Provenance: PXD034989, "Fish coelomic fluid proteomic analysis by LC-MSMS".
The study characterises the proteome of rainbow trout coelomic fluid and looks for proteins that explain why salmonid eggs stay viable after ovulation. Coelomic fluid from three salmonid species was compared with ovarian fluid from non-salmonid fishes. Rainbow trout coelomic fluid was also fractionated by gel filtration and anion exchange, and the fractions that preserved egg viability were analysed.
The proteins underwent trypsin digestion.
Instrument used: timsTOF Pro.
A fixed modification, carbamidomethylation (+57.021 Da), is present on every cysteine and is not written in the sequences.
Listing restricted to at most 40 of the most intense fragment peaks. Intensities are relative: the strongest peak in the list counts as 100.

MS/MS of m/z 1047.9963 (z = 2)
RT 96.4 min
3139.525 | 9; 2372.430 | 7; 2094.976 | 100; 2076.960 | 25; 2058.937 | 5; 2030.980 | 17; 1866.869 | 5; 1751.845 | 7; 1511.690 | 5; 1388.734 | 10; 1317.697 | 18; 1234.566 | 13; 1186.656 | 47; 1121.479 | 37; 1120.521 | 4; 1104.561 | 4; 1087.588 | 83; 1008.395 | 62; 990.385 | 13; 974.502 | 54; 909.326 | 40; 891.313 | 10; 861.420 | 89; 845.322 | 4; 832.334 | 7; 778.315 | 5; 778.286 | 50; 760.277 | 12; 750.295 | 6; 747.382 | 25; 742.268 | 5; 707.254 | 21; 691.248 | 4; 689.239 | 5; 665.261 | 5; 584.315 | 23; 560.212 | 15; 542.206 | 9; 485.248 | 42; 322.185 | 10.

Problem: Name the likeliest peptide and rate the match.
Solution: DLDSEM(ox)AMVLINYVYFR, probability 99%

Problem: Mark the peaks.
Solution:
m/z 322.185: y2
m/z 485.248: y3
m/z 542.206: b5-H2O
m/z 560.212: b5
m/z 584.315: y4
m/z 689.239: b6-H2O
m/z 707.254: b6
m/z 747.382: y5
m/z 750.295: a7
m/z 760.277: b7-H2O
m/z 778.286: b7
m/z 861.420: y6
m/z 891.313: b8-H2O
m/z 909.326: b8
m/z 974.502: y7
m/z 990.385: b9-H2O
m/z 1008.395: b9
m/z 1087.588: y8
m/z 1121.479: b10
m/z 1186.656: y9
m/z 1234.566: b11
m/z 1317.697: y10
m/z 1388.734: y11
m/z 1751.845: y14
m/z 1866.869: y15
m/z 2094.976: precursor

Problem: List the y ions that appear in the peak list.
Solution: y2, y3, y4, y5, y6, y7, y8, y9, y10, y11, y14 and y15.

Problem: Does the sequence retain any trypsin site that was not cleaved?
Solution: There are none.

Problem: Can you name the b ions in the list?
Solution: b5, b6, b7, b8, b9, b10 and b11.

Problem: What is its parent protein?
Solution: Serpin family A member 4 (LOC116046957, A0A8C9YKM6, Sander lucioperca), residues 189 to 205.